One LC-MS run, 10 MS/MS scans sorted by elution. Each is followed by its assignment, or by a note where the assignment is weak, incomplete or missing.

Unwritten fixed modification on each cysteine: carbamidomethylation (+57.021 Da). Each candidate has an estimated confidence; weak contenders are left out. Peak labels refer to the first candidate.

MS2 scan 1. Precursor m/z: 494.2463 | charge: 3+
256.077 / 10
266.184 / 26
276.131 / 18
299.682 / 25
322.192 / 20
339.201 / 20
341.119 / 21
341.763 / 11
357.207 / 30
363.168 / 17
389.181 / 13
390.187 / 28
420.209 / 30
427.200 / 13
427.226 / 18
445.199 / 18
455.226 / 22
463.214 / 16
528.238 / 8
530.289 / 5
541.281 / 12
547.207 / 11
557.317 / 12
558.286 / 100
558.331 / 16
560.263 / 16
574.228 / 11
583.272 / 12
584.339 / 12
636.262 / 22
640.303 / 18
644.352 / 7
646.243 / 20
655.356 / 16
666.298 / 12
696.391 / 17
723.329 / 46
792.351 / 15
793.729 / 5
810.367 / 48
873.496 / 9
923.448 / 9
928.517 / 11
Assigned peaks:
  420.209 y4+
  445.199 b4+
  530.289 a5+
  558.286 b5+
  583.272 y5+
  666.298 y6+
  723.329 y7+
  792.351 y8-H2O+
  810.367 y8+
  923.448 y9+
Putative peptide: SNKDLISGT[-18.0106]YSDAK
Confidence in the match: fairly confident, 90%
Also possible: none close
Modified residues: dehydration on T9
Backbone bonds with an ion: 7 of 13
Organism: Flavobacterium johnsoniae
Precursor neutral mass: 1479.717 Da

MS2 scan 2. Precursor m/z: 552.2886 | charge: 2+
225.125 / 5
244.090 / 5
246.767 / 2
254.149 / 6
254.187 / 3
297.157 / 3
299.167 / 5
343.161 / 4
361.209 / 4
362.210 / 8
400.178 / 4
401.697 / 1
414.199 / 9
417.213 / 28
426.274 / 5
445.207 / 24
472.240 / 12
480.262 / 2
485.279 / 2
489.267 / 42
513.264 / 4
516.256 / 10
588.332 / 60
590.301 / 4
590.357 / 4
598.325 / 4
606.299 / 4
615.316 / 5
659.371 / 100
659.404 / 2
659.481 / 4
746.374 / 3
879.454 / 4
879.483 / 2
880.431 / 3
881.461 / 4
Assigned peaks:
  225.125 b2+
  254.149 a3+
  343.161 internal-VQD
  361.209 y3+
  414.199 internal-AVQD
  417.213 a4+
  445.207 b4+
  472.240 y4-NH3+
  489.267 y4+
  588.332 y5+
  615.316 b6+
  659.371 y6+
  879.454 y8+
Putative peptide: [-18.0106]-ELGYAVQDVK
Confidence in the match: leaning, 75%
Also possible: anything else [doubtful, 25%]
Precursor neutral mass: 1102.563 Da

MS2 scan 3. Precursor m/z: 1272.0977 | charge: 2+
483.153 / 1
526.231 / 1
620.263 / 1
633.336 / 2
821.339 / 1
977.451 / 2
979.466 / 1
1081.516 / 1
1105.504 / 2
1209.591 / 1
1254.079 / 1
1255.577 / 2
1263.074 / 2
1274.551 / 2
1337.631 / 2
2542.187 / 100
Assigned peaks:
  977.451 b9+
  1081.516 y11+
  1105.504 b10+
  1209.591 y12+
  1263.074 parent-H2O++
  1337.631 y13+
Putative peptide: MMLNESTGIQTQQTSATSGN[+0.9840]SSIR
Confidence in the match: doubtful, 20%
Also possible: MMLNESTGIQTQQ[+0.9840]TSATSGNSSIR [doubtful, 5%]; MMLNESTGIQTQQTSATSGNSSIR picked at isotope +1 [doubtful, 5%]; anything else [leaning, 70%]
Precursor neutral mass: 2542.181 Da

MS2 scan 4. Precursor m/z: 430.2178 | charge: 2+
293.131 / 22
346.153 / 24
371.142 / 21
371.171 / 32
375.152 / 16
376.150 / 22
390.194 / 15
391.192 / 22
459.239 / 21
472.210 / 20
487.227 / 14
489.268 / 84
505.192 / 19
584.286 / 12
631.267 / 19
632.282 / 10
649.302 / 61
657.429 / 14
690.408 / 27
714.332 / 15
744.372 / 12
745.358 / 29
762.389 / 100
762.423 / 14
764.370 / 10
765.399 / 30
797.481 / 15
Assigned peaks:
  371.171 b3+
  390.194 y3+
  489.268 y4+
  584.286 b5+
  632.282 y5-NH3+
  649.302 y5+
  744.372 y6-H2O+
  745.358 y6-NH3+
  762.389 y6+
Putative peptide: PICVNEK
Confidence in the match: fairly confident, 90%
Also possible: none close
Modified residues: only the fixed ones
Backbone bonds with an ion: 5 of 6
Organism: Flavobacterium johnsoniae
Precursor neutral mass: 858.421 Da
Peptide ends: one end was not made by the enzyme

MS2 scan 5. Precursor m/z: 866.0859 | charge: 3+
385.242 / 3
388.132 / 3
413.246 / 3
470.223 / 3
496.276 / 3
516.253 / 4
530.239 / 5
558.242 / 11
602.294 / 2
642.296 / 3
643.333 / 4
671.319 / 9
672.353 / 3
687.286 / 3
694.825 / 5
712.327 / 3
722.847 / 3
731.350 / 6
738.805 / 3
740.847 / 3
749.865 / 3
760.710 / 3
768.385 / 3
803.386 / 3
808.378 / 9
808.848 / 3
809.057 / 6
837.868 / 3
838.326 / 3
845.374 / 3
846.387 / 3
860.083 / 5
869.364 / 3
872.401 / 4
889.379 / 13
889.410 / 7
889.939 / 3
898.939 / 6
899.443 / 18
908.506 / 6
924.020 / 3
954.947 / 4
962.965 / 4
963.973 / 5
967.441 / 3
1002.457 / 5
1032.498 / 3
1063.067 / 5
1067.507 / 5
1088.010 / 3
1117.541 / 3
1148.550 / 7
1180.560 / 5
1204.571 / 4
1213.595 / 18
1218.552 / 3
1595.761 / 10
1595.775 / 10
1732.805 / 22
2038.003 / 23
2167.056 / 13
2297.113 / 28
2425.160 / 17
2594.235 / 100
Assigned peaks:
  388.132 internal-EEE
  530.239 a5+
  558.242 b5+
  671.319 b6+
  712.327 y6-NH3+
  740.847 b13++
  860.083 parent-NH3+++
  889.379 y7+
  889.939 y15-H2O++
  898.939 y15++
  899.443 y15++ M+1
  962.965 y16++
  1002.457 y8+
  1148.550 y19++
  1204.571 y20-NH3++
  2038.003 y17+
  2167.056 y18+
  2425.160 y20+
Putative peptide: GIEEELQPHGYQVIICQTHESK picked at isotope +1
Confidence in the match: fairly confident, 90%
Also possible: none close
Modified residues: only the fixed ones
Backbone bonds with an ion: 9 of 21
Organism: Flavobacterium johnsoniae
Precursor neutral mass: 2595.236 Da (M+1 peak)

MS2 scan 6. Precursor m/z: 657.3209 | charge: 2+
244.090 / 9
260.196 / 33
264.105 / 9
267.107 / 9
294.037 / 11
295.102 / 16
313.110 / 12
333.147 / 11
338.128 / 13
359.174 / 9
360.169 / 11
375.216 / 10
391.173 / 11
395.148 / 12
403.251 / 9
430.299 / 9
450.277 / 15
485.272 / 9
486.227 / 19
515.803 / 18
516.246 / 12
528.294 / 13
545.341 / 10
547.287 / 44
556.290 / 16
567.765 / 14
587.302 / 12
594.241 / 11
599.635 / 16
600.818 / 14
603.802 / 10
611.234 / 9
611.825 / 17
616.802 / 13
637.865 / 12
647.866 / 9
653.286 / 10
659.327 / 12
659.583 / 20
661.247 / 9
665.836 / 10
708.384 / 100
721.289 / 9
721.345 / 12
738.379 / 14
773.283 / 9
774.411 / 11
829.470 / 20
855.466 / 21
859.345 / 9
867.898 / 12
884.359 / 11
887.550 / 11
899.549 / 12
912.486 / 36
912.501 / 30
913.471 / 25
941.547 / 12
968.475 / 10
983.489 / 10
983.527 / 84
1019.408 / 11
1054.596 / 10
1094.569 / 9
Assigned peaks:
  260.196 y2+
  313.110 b3-H2O+
  430.299 y4+
  528.294 y5-NH3+
  547.287 y10-H2O++
  556.290 y10++
  708.384 y6+
  855.466 y7+
  884.359 b8+
  912.486 y8+
  983.527 y9+
  1094.569 y10-NH3+
Putative peptide: N[+0.9840]SQAGFYDGIIK
Confidence in the match: tentative, 45%
Also possible: N[+0.9840]SQAGFYDGILK [tentative, 45%]; NSQ[+0.9840]AGFYDGIIK [doubtful, 10%]
Precursor neutral mass: 1312.627 Da

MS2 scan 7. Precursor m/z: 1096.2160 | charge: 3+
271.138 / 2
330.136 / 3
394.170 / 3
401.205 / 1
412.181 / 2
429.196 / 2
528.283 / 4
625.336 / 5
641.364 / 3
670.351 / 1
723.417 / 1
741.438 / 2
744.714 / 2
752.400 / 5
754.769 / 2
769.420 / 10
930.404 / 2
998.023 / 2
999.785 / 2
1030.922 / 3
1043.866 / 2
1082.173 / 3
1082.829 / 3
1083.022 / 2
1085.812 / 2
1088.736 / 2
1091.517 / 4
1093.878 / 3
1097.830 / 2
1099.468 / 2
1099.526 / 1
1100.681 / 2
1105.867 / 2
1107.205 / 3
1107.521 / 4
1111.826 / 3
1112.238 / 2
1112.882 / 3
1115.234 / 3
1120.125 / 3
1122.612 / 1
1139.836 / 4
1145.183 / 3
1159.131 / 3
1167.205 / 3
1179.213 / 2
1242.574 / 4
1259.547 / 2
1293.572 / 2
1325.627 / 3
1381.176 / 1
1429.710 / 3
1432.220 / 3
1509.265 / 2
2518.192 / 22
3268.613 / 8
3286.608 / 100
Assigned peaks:
  271.138 internal-NGV
  330.136 b4+
  401.205 internal-IDAT
  412.181 b5-NH3+
  528.283 b6+
  641.364 b7+
  752.400 b8-NH3+
  769.420 b8+
  1083.022 y20++
  1122.612 b12+
  1293.572 y12+
  1429.710 y27++
  2518.192 y24+
  3286.608 parent+
Putative peptide: SANGVVLQPNAAPGDIIYVNTN[+0.9840]GDDKIDATDK
Confidence in the match: tentative, 55%
Also possible: anything else [tentative, 45%]
Precursor neutral mass: 3285.626 Da

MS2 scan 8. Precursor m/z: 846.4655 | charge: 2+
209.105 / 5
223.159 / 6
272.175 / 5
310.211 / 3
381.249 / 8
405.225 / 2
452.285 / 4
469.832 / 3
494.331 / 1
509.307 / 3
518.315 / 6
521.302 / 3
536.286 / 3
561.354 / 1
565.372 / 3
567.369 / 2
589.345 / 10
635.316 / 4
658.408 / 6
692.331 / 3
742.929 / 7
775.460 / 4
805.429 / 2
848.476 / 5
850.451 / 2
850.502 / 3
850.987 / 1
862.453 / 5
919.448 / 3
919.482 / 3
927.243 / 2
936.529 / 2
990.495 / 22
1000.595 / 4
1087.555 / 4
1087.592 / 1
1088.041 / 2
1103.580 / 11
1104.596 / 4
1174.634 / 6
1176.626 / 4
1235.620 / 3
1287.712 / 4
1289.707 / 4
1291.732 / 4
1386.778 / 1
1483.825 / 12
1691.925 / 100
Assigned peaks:
  209.105 b2+
  272.175 y2+
  310.211 internal-PVI
  381.249 internal-APVI
  405.225 b4+
  494.331 internal-PVIAI
  518.315 b5+
  561.354 a6+
  565.372 internal-PVIAIA
  589.345 b6+
  635.316 y5+
  692.331 y6+
  805.429 y7+
  862.453 y8+
  919.448 y9+
  990.495 y10+
  1000.595 b11+
  1103.580 y11+
  1174.634 y12+
  1287.712 y13+
  1291.732 b14+
  1386.778 y14+
  1483.825 y15+
  1691.925 parent+
Putative peptide: HAPVIAIAGGLGSFEPR
Confidence in the match: confident, 99%
Also possible: none close
Modified residues: none
Backbone bonds with an ion: 13 of 16
Organism: Flavobacterium johnsoniae
Precursor neutral mass: 1690.916 Da
Peptide ends: one end was not made by the enzyme

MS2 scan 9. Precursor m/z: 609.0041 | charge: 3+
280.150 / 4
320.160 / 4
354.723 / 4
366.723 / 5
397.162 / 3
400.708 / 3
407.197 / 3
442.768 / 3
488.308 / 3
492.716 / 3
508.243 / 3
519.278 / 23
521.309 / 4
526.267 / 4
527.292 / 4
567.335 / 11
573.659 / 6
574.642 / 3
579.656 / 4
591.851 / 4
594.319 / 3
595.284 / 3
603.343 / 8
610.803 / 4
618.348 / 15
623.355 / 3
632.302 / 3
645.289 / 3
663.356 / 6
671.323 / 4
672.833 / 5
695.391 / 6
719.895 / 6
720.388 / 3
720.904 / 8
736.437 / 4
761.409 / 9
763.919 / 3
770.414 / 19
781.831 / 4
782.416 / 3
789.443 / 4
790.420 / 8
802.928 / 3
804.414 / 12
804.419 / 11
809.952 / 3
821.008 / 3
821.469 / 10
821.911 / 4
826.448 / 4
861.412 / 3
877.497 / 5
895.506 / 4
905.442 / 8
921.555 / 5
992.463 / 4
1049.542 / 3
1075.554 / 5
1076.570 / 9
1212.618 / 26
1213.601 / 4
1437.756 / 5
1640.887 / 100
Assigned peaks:
  366.723 b7-H2O++
  519.278 y5+
  603.343 parent-NH3+++
  618.348 y6+
  663.356 y13++
  695.391 b14-H2O++
  719.895 y14++
  761.409 y15-H2O++
  770.414 y15++
  802.928 b16-NH3++
  804.414 y8+
  877.497 y17++
  905.442 y9+
  1075.554 y11+
  1212.618 y12+
  1640.887 y16+
Putative peptide: AITTILHGLTGEVTVN[+0.9840]GK
Confidence in the match: fairly confident, 90%
Also possible: none close
Modified residues: deamidation on N16
Backbone bonds with an ion: 11 of 17
Organism: Flavobacterium johnsoniae
Precursor neutral mass: 1823.990 Da

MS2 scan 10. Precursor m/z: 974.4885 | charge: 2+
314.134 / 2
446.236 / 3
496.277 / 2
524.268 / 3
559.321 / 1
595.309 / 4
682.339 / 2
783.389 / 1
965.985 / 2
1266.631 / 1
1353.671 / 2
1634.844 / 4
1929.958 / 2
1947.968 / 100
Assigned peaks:
  314.134 b3+
  446.236 y5+
  496.277 a5+
  524.268 b5+
  559.321 y6+
  595.309 b6+
  682.339 b7+
  783.389 b8+
  1266.631 y12+
  1353.671 y13+
  1634.844 y16+
  1947.968 parent+
Putative peptide: PTDPLASTSYENILGGNAK
Confidence in the match: fairly confident, 90%
Also possible: none close
Modified residues: none
Backbone bonds with an ion: 7 of 18
Organism: Flavobacterium johnsoniae
Precursor neutral mass: 1946.962 Da
Peptide ends: one end was not made by the enzyme

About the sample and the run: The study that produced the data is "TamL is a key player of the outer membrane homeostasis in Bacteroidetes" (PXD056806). Material from Flavobacterium johnsoniae was analysed. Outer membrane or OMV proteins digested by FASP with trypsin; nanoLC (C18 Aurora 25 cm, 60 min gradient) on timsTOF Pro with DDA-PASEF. Sample conditions: medium: CYE medium. enzyme=trypsin. The mass spectrometer used for acquisition was timsTOF Pro.